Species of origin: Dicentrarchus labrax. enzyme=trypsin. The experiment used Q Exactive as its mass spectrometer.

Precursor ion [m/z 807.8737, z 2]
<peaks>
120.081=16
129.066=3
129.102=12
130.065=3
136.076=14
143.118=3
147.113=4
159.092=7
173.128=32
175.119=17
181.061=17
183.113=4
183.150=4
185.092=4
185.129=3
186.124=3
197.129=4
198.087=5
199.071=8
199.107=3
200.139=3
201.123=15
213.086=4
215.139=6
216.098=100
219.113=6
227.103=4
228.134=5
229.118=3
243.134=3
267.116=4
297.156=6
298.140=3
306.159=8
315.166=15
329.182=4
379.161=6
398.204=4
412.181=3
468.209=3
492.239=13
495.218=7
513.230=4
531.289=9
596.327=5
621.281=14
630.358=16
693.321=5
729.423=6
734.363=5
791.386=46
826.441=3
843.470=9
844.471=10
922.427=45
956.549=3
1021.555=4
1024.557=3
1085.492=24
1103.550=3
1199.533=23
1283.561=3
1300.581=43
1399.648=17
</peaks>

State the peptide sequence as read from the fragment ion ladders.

From precursor m/z 807.8737 and charge 2+, the neutral mass comes to 1613.733 Da.

The y series goes from the C-terminus, and its starting value is water plus a proton (19.018):
y1 175.119: +156.101 = R
y2 306.159: +131.040 = M
y3 492.239: +186.080 = W
y4 621.281: +129.042 = E
y5 734.363: +113.082 = L/I
y6 791.386: +57.023 = G
y7 922.427: +131.041 = M
y8 1085.492: +163.065 = Y
y9 1199.533: +114.041 = N
y10 1300.581: +101.048 = T
y11 1399.648: +99.067 = V
The last y ion falls 215.09 short of MH+, which corresponds to a gap (could be N + T, or Q + S, in either order)

b fragments, read from the N-terminus, starting with one proton (1.007):
b2 216.098: +215.091 = a gap (could be N + T, or Q + S, in either order)
b3 315.166: +99.068 = V
b(n) 693.321: +378.155 = a stretch that the mass alone does not identify

These steps get as far as [215.091 Da]VTNYMGLEWMR, leaving the gaps open. L is written for L/I.

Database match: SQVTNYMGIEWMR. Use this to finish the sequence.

Gap 215.091 -> SQ (215.091)
Peptide mass: 1613.733 Da (calculated).

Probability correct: 99%
Peaks accounted for: 136.076 [imm(Y)]; 159.092 [imm(W)]; 173.128 [int(VT-CO)]; 175.119 [y1]; 183.113 [int(VT-H2O)]; 198.087 [b2-H2O]; 199.071 [b2-NH3]; 200.139 [int(QV-CO)]; 201.123 [int(VT)]; 215.139 [int(IE-CO)]; 216.098 [b2]; 228.134 [int(QV)]; 243.134 [int(IE)]; 297.156 [b3-H2O]; 298.140 [b3-NH3]; 306.159 [y2]; 315.166 [b3]; 329.182 [int(QVT)]; 379.161 [int(TNY)]; 398.204 [b4-H2O]; 492.239 [y3]; 513.230 [b5-NH3]; 621.281 [y4]; 693.321 [b6]; 734.363 [y5]; 791.386 [y6]; 922.427 [y7]; 1085.492 [y8]; 1199.533 [y9]; 1283.561 [y10-NH3]; 1300.581 [y10]; 1399.648 [y11]